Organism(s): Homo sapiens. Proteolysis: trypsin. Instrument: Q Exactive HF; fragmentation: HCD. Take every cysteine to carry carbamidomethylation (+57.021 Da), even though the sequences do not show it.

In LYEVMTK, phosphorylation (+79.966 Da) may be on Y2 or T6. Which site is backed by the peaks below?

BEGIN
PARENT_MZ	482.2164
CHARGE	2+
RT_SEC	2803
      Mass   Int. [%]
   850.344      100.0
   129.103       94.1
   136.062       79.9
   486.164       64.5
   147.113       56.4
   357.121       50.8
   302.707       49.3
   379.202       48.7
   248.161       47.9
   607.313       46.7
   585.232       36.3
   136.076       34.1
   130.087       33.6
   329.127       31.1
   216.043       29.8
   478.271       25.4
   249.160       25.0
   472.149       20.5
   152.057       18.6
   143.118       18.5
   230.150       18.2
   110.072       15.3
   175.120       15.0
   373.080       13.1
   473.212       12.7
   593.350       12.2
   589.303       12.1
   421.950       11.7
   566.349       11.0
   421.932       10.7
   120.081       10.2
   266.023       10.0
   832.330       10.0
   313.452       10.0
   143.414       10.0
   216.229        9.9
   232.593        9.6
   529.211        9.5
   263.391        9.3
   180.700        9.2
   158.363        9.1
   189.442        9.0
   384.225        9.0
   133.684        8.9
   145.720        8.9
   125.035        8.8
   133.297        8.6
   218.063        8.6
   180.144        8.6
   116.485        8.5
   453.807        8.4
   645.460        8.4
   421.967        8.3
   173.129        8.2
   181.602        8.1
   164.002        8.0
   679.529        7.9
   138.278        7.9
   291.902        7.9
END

It is Y2, and not T6, that fits b2 at 357.121, y3 at 379.202 and b3 at 486.164. Position of the modification: Y2. Written out: LY[Phospho]EVMTK.

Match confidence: 99%
Fragment annotation:
y1: 147.113
y2: 248.161
y3: 379.202
y4: 478.271
y5: 607.313
y6: 850.344
b2: 357.121
b3: 486.164
b4: 585.232
y1-H2O: 129.103
y1-NH3: 130.087
y2-H2O: 230.150
y5-H2O: 589.303
y6-H2O: 832.330
a2: 329.127
p-H2O++: 473.212
internal Y[Phospho]E: 373.080
internal Y[Phospho]EV: 472.149
immonium Y: 136.076
immonium Y(ph): 216.043